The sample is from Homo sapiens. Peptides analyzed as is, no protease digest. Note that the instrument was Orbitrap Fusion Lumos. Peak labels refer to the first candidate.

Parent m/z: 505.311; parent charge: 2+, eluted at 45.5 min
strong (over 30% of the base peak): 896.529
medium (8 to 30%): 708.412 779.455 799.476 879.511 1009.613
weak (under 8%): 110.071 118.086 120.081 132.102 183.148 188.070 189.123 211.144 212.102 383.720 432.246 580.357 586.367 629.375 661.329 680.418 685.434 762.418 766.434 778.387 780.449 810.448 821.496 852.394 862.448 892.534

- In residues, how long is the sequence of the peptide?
  Number of residues: 9.

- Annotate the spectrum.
  118.086 y(1); 183.148 a(2); 189.123 y(2); 211.144 b(2); 212.102 int(PN); 580.357 b(5); 586.367 y(5); 685.434 y(6); 708.412 int(PNVRIQ); 799.476 y(7); 821.496 b(7); 879.511 y(8)-NH3; 892.534 b(8); 896.529 y(8); 1009.613 precursor

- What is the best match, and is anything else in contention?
  IPNVRIQAV (98%)

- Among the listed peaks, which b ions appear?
  b2, b5, b7 and b8.

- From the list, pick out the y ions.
  y1, y2, y5, y6, y7 and y8.

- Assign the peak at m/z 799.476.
  Ion y(7) is the peak at m/z 799.476: the last 7 residues (NVRIQAV), charge 1+.